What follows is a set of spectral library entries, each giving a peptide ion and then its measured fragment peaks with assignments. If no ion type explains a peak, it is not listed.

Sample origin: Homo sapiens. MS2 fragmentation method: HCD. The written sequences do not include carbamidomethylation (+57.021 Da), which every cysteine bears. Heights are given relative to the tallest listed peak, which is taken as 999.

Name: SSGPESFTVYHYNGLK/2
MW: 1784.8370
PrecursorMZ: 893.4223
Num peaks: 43
127.086 96 internal-GP-CO
129.102 102 y1-H2O
130.086 122 y1-NH3
136.075 57 immonium Y
147.112 199 y1
155.080 155 internal-GP
199.106 120 internal-PE-CO
214.081 120 b3-H2O
227.102 409 internal-PE
260.196 61 y2
284.124 228 internal-GPE
296.122 151 internal-PES-H2O
314.134 260 internal-PES
317.217 286 y3
371.155 191 internal-SGPE
431.260 318 y4
440.176 229 b5-H2O
458.185 176 b5
465.195 65 internal-ESFT
527.212 59 b6-H2O
545.222 52 b6
594.322 534 y5
664.833 54 y11^2+
674.277 156 b7-H2O
731.382 552 y6
769.368 60 y13-NH3^2+
775.328 87 b8-H2O
777.882 254 y13^2+
797.878 174 y14-NH3^2+
806.390 434 y14^2+
811.372 57 b15-H2O^2+
874.385 55 b9-H2O
877.418 101 y7-NH3
884.414 198 precursor-H2O^2+
884.922 303 precursor-H2O^2+ iso1
993.513 469 y8
1076.547 49 y9-H2O
1094.561 999 y9
1224.597 111 y10-NH3
1241.630 548 y10
1311.646 56 y11-NH3
1328.663 517 y11
1554.745 51 y13
How sure: very high, 99%

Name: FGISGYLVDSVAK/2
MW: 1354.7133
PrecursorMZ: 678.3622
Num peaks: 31
120.081 999 immonium F
129.102 384 y1-H2O
130.087 72 y1-NH3
136.076 341 immonium Y
143.118 138 internal-GI-CO
147.113 112 y1
171.113 57 internal-GI
177.102 149 a2
185.165 193 internal-LV-CO
200.140 42 y2-H2O
201.123 136 y2-NH3
205.097 313 b2
213.160 82 internal-LV
218.150 112 y2
240.134 57 internal-GIS-H2O
258.144 90 internal-GIS
302.134 38 internal-VDS
308.124 104 internal-SGY
317.218 47 y3
318.181 49 b3
334.177 48 internal-GYL
387.201 62 b4-H2O
404.251 139 y4
421.206 73 internal-ISGY
519.279 146 y5
618.347 143 y6
731.431 165 y7
894.500 77 y8
951.516 242 y9
1038.546 459 y10
1208.650 75 y12
How sure: very high, 99%

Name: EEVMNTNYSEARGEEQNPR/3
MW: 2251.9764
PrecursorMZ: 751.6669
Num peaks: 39
175.119 28 y1
203.121 65 internal-VM-CO
216.098 40 internal-NT
231.097 178 a2
231.117 23 internal-VM
241.082 170 b2-H2O
246.091 47 internal-MN
255.145 40 y2-NH3
259.093 438 b2
272.170 31 y2
340.150 299 b3-H2O
345.158 24 internal-VMN
347.138 25 internal-MNT
358.161 142 b3
471.190 13 b4-H2O
514.274 57 y4
528.762 142 y9^2+
593.284 42 y10^2+
636.799 227 y11^2+
643.316 47 y5
686.284 25 b6-H2O
718.330 197 y12^2+
766.843 36 y13-NH3^2+
775.352 307 y13^2+
816.871 31 y14-H2O^2+
817.372 67 y14-NH3^2+
825.877 539 y14^2+
829.384 45 y7
873.897 122 y15-H2O^2+
874.388 391 y15-NH3^2+
882.900 999 y15^2+
939.413 69 y16-H2O^2+
939.909 199 y16-NH3^2+
948.419 841 y16^2+
968.447 12 y8-NH3
989.444 41 y17-NH3^2+
997.954 320 y17^2+
998.453 475 y17^2+ iso1
1039.487 11 y9-NH3
How sure: very high, 99%

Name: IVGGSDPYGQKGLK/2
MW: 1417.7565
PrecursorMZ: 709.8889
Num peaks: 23
129.103 314 y1-H2O
130.086 54 y1-NH3
136.076 30 immonium Y
147.113 137 y1
185.165 955 a2
186.087 46 internal-GQ
213.159 330 b2
260.197 32 y2
270.182 57 b3
317.109 146 internal-GGSD
317.219 32 y3
445.759 193 y8^2+
574.295 33 internal-PYGQK
575.299 53 y11^2+
603.810 410 y12^2+
630.394 184 y6
653.344 282 y13^2+
793.454 43 y7
890.512 899 y8
1005.528 116 y9
1092.567 60 y10
1149.585 66 y11
1206.613 999 y12
How sure: very high, 99%

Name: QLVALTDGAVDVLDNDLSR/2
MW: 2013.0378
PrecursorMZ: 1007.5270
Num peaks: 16
175.118 112 y1
324.190 831 b3-NH3
375.235 107 y3
395.227 999 b4-NH3
508.309 305 b5-NH3
604.303 355 y5
609.362 292 b6-NH3
719.331 266 y6
781.403 166 b8-NH3
832.410 541 y7
931.483 336 y8
1046.508 829 y9
1145.566 520 y10
1273.623 510 y12
1388.652 400 y13
1489.713 748 y14
How sure: very high, 99%